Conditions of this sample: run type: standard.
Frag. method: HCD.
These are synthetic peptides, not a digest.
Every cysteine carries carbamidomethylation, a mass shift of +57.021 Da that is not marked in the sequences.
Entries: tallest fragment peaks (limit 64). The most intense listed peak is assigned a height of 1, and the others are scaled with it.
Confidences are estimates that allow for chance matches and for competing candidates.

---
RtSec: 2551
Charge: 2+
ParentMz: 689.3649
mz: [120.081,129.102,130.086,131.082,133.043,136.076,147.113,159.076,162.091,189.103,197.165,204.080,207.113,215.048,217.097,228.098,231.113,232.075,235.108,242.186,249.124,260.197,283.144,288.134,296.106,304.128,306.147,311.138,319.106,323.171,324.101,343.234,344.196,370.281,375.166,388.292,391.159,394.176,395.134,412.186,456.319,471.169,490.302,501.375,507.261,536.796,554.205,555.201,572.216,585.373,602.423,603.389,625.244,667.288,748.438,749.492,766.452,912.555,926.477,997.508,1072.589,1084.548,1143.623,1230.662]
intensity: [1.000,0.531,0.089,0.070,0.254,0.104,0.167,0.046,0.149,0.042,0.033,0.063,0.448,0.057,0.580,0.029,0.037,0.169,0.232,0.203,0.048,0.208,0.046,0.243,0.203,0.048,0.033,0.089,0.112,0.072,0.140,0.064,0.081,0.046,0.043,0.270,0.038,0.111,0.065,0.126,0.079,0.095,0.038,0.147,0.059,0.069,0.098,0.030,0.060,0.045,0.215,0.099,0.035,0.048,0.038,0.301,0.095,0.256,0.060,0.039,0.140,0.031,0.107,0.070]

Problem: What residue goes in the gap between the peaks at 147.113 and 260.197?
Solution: The observed gap, 113.084, agrees with the residue mass of leucine or isoleucine (L/I), 113.084.

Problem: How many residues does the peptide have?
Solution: Residues: 11.

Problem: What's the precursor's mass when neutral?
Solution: 1376.715 Da = 2 × (m/z − 1.00728).

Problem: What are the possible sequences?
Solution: FSACYFTLKLK
Certainty: 99%
Alternatives: none found

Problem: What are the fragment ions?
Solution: 120.081 (F immonium); 129.102 (y1-18); 130.086 (y1-17); 131.082 (internal-SA-28); 133.043 (C(cam) immonium); 136.076 (Y immonium); 147.113 (y1); 159.076 (internal-SA); 204.080 (internal-AC-28); 207.113 (a2); 217.097 (b2-18); 231.113 (internal-FT-18); 232.075 (internal-AC); 235.108 (b2); 242.186 (y2-18); 249.124 (internal-FT); 260.197 (y2); 283.144 (internal-YF-28); 288.134 (b3-18); 296.106 (internal-CY-28); 306.147 (b3); 311.138 (internal-YF); 319.106 (internal-SAC); 324.101 (internal-CY); 343.234 (internal-TLK); 370.281 (y3-18); 388.292 (y3); 394.176 (internal-YFT-18); 412.186 (internal-YFT); 456.319 (internal-TLKL); 471.169 (internal-CYF); 490.302 (internal-FTLK); 501.375 (y4); 536.796 (y8^2); 572.216 (internal-CYFT); 602.423 (y5); 749.492 (y6); 912.555 (y7); 1072.589 (y8); 1143.623 (y9); 1230.662 (y10)

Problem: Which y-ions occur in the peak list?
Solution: y1, y2, y3, y4, y5, y6, y7, y8, y9 and y10.

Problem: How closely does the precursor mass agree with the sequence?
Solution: m/z (calc) = 689.3654; error = -0.7 ppm.